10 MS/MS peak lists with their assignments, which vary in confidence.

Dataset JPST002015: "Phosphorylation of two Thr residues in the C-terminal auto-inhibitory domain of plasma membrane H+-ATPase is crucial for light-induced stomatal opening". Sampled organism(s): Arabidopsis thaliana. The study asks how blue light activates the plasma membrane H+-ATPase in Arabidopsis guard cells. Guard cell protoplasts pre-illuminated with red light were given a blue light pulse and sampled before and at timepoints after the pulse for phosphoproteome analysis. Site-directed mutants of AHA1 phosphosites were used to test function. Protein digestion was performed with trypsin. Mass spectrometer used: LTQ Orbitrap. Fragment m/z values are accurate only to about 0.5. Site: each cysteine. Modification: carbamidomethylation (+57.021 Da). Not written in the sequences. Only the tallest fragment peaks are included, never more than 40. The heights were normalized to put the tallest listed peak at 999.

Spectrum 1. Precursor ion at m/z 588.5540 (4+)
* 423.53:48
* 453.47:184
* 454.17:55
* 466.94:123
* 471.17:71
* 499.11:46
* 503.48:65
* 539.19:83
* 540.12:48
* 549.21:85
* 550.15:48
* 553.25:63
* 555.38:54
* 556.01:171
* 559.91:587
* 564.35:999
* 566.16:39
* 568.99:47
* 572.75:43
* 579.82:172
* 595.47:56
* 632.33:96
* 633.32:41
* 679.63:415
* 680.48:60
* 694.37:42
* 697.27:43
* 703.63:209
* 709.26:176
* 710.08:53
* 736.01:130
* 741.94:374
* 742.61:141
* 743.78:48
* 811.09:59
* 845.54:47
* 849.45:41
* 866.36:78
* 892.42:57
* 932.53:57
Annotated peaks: 503.48 is y4; 632.33 is y5; 845.54 is y8; 932.53 is y9; 466.94 is y9++; 559.91 is y11++; 679.63 is y14++; 453.47 is y14+++; 703.63 is y21+++; 741.94 is y22+++; 866.36 is b8; 709.26 is y22-H3PO4+++; 471.17 is b5-H3PO4; 564.35 is precursor-H3PO4++++; 633.32 is y5 isotope
Best candidate: KDGTS(+79.97)PTVKPAASVSGGVETVKR [85%] or KDGT(+79.97)SPTVKPAASVSGGVETVKR [10%]
Too few site-determining ions to place the modification firmly.
Modified residues: phosphorylation on S5
Precursor mass error: -1.0 ppm

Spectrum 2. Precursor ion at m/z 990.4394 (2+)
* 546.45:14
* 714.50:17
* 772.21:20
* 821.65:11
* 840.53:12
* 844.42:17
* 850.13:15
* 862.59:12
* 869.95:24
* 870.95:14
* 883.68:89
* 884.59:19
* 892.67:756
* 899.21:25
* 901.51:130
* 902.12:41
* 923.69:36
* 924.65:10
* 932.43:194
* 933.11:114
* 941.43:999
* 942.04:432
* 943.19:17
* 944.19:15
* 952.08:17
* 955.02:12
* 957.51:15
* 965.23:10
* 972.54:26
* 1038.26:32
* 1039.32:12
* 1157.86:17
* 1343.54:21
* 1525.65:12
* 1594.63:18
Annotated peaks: 1343.54 is y11; 869.95 is y14++; 1038.26 is b9; 844.42 is y7-H3PO4; 1525.65 is y13-H3PO4; 1594.63 is b14-H3PO4; 941.43 is precursor-H3PO4++
Best candidate: LKDLS(+79.97)ASQDS(+79.97)TKEELR [55%] or LKDLS(+79.97)ASQDST(+79.97)KEELR [20%] or LKDLS(+79.97)AS(+79.97)QDSTKEELR [10%] or LKDLSAS(+79.97)QDS(+79.97)TKEELR [5%]
Too few site-determining ions to place the modification firmly.

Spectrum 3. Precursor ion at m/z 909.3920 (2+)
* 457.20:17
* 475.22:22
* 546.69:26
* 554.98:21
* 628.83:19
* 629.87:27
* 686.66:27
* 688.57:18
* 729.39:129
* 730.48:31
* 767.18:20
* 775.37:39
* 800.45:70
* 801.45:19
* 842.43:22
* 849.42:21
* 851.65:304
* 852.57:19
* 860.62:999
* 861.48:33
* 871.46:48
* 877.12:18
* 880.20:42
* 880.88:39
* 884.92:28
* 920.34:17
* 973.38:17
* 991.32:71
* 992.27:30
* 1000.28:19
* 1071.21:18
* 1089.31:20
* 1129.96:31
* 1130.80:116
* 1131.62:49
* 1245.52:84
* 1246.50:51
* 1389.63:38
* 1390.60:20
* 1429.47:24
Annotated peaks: 729.39 is y7; 800.45 is y8; 871.46 is y9; 1245.52 is y12; 1389.63 is y14; 775.37 is y15++; 1089.31 is b10; 475.22 is b5-H3PO4; 554.98 is b5-H2O; 767.18 is b7-NH3; 849.42 is b8-H3PO4; 920.34 is b9-H3PO4; 1000.28 is b9-H2O; 991.32 is b10-H3PO4; 1429.47 is b14-H3PO4; 860.62 is precursor-H3PO4++; 730.48 is y7 isotope; 801.45 is y8 isotope; 992.27 is b10-H3PO4 isotope; 1246.50 is y12 isotope; 1390.60 is y14 isotope
Best candidate: TS(+79.97)CGSPNYAAPEVISGK [65%] or T(+79.97)SCGSPNYAAPEVISGK [30%] or TSCGS(+79.97)PNYAAPEVISGK [5%]
Too few site-determining ions to place the modification firmly.

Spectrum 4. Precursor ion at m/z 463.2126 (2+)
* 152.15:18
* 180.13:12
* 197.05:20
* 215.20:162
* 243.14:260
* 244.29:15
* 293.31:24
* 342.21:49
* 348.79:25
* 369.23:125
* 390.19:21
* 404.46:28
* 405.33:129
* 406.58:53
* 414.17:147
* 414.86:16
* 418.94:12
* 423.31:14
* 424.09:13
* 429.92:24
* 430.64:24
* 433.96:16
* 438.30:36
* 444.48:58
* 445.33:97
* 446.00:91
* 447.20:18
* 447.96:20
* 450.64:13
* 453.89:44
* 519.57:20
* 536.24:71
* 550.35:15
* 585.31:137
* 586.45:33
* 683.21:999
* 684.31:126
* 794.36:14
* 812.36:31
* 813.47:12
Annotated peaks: 369.23 is y3; 536.24 is y4; 683.21 is y5; 342.21 is y5++; 812.36 is y6; 406.58 is y6++; 243.14 is b2; 390.19 is b3; 438.30 is y4-H3PO4; 585.31 is y5-H3PO4; 293.31 is y5-H3PO4++; 794.36 is y6-H2O; 215.20 is a2; 414.17 is precursor-H3PO4++; 586.45 is y5-H3PO4 isotope; 684.31 is y5 isotope; 813.47 is y6 isotope
Best candidate: LEFS(+79.97)PPR [98%]
Modified residues: phosphorylation on S4
Precursor mass error: +0.0 ppm

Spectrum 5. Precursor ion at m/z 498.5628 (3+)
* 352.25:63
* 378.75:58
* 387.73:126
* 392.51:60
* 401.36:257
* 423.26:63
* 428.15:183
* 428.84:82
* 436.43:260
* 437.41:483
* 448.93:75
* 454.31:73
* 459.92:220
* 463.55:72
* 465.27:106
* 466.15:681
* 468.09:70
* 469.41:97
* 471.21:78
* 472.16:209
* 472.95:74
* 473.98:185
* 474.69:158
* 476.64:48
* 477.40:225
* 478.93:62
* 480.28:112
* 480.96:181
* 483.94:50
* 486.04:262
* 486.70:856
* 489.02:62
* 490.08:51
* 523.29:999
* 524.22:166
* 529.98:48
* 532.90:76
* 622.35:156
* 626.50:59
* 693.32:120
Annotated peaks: 523.29 is y5; 622.35 is y6; 693.32 is y7; 401.36 is b6++; 486.70 is b8++; 529.98 is b9++; 352.25 is b6-H3PO4++; 387.73 is b7-H3PO4++; 477.40 is b8-H2O++; 480.96 is b9-H3PO4++; 466.15 is precursor-H3PO4+++; 524.22 is y5 isotope
Best candidate: RKS(+79.97)FSDAVSSSSR [45%] or RKSFS(+79.97)DAVSSSSR [45%]
Too few site-determining ions to place the modification firmly.

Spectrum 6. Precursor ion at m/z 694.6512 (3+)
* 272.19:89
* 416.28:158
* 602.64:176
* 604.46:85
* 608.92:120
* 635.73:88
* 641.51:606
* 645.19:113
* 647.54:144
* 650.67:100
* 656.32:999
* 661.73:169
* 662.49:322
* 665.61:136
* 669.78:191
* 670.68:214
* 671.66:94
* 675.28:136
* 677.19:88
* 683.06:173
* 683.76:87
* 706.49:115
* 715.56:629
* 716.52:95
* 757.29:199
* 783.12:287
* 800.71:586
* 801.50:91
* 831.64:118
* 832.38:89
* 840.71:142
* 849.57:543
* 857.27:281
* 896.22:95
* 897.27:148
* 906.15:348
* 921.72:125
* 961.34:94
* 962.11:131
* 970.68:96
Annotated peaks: 416.28 is y8++; 602.64 is y11++; 715.56 is y13++; 849.57 is y15++; 906.15 is y16++; 604.46 is y16+++; 970.68 is y17++; 647.54 is y17+++; 272.19 is b3; 800.71 is y15-H3PO4++; 921.72 is y17-H3PO4++; 783.12 is b15-H3PO4++; 661.73 is b12++ or b13-H3PO4++; 831.64 is y8 or b15++; 662.49 is precursor-H3PO4+++
Best candidate: AAEIST(+79.97)PERTDAPKDESGK [85%] or AAEIS(+79.97)TPERTDAPKDESGK [10%]
Too few site-determining ions to place the modification firmly.
Modified residues: phosphorylation on T6
Precursor mass error: +0.2 ppm

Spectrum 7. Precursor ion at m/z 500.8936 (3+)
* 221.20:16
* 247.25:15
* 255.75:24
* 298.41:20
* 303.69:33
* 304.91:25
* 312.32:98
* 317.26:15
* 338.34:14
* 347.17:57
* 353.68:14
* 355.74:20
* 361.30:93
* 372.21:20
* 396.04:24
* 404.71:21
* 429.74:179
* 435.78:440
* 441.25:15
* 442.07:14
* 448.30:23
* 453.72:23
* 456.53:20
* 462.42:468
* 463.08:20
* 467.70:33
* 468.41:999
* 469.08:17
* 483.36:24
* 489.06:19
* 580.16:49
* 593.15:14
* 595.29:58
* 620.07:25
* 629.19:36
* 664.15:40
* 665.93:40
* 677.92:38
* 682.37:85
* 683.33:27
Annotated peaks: 448.30 is y4; 595.29 is y5; 682.37 is y6; 453.72 is b7++; 677.92 is b11++; 361.30 is b6-H3PO4++; 404.71 is b7-H3PO4++; 468.41 is precursor-H3PO4+++; 683.33 is y6 isotope
Best candidate: SRKS(+79.97)S(+79.97)LSFMGIK [75%] or S(+79.97)RKSS(+79.97)LSFMGIK [15%]
Too few site-determining ions to place the modification firmly.

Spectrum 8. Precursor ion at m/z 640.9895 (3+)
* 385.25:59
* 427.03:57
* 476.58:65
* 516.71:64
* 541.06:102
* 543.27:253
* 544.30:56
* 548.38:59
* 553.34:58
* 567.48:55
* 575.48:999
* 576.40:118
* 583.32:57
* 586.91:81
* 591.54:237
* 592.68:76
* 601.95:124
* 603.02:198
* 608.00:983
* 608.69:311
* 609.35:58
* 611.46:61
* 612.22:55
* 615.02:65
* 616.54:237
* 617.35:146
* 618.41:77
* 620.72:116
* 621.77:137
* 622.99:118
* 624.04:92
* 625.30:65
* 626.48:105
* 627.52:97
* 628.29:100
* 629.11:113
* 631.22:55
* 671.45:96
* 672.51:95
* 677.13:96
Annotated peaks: 543.27 is y5; 671.45 is y6; 608.00 is precursor-H3PO4+++; 544.30 is y5 isotope
Best candidate: SDRKS(+79.97)PTVVTVQPSSPR [45%] or SDRKSPTVVT(+79.97)VQPSSPR [20%] or S(+79.97)DRKSPTVVTVQPSSPR [10%] or SDRKSPT(+79.97)VVTVQPSSPR [10%] or other [15%]
Too few site-determining ions to place the modification firmly.

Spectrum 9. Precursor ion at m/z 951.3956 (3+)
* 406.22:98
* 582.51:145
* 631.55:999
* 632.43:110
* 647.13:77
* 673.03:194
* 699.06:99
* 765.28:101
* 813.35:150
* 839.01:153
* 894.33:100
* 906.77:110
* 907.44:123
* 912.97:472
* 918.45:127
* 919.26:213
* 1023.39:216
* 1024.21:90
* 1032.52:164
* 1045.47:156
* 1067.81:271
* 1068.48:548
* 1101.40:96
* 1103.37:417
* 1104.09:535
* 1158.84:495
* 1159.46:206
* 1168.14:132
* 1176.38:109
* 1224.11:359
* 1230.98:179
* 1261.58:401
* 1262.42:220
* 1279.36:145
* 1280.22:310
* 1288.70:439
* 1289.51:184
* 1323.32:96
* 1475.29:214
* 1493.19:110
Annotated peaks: 813.35 is y7; 1261.58 is y11; 631.55 is y11++; 765.28 is y13++; 839.01 is y14++; 1032.52 is y17++; 1103.37 is y19++; 1224.11 is y21++; 1288.70 is y22++; 406.22 is b3; 647.13 is b5; 918.45 is b8; 1176.38 is b10; 582.51 is y11-H3PO4++; 673.03 is y12-H3PO4++; 894.33 is y15-H2O++; 1023.39 is y17-H2O++; 1159.46 is b10-NH3; 1262.42 is y11 isotope
Best candidate: FEELQAAEEEFST(+79.97)PPSS(+79.97)PVFHDAK [45%] or FEELQAAEEEFS(+79.97)TPPSS(+79.97)PVFHDAK [30%] or FEELQAAEEEFST(+79.97)PPS(+79.97)SPVFHDAK [10%] or FEELQAAEEEFS(+79.97)TPPS(+79.97)SPVFHDAK [5%]
Too few site-determining ions to place the modification firmly.

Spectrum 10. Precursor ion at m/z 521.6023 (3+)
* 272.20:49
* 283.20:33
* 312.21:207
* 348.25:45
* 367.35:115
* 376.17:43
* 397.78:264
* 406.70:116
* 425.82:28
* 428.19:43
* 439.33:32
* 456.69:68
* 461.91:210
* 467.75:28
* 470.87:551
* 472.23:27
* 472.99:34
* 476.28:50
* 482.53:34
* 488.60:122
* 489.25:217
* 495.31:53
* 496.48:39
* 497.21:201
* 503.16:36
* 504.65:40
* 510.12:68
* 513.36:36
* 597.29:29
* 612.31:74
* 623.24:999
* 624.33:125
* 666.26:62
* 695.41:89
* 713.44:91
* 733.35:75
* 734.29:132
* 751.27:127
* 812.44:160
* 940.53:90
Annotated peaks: 272.20 is y2; 623.24 is y5; 312.21 is y5++; 751.27 is y6; 376.17 is y6++; 425.82 is y7++; 476.28 is y8++; 513.36 is b5; 612.31 is b6; 713.44 is b7; 812.44 is b8; 406.70 is b8++; 940.53 is b9; 470.87 is b9++; 428.19 is y4-H3PO4; 733.35 is y6-H2O; 734.29 is y6-NH3; 495.31 is b5-H2O; 348.25 is b7-H2O++; 397.78 is b8-H2O++; 461.91 is b9-H2O++; 597.29 is b12-H3PO4++; 489.25 is precursor-H3PO4+++; 624.33 is y5 isotope
Best candidate: KSPTVVTVQPSS(+79.97)PR [95%] or KSPTVVTVQPS(+79.97)SPR [5%]
Too few site-determining ions to place the modification firmly.
Modified residues: phosphorylation on S12
Precursor mass error: -0.9 ppm